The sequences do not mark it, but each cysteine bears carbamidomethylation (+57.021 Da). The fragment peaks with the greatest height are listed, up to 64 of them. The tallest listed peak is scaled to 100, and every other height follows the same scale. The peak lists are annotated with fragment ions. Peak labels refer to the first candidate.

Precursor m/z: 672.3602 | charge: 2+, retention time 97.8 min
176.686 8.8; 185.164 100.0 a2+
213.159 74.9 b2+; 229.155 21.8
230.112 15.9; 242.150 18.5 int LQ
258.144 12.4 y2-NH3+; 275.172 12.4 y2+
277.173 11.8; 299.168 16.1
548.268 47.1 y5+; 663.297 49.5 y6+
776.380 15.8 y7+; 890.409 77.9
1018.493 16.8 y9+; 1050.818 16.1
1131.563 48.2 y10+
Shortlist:
#1 VLLQNLDSGEQK, probability 99%
Molecular formula: C57H98N16O21
Calculated monoisotopic mass: 1342.7092 Da
Precursor mass error: -2.5 ppm
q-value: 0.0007
Precursor neutral mass: 1342.706 Da
Order not fixed by the main ion series: V1-L2, Q4-N5, S8-E10, Q11-K12

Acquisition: Digestion: trypsin. The instrument was Q Exactive HF.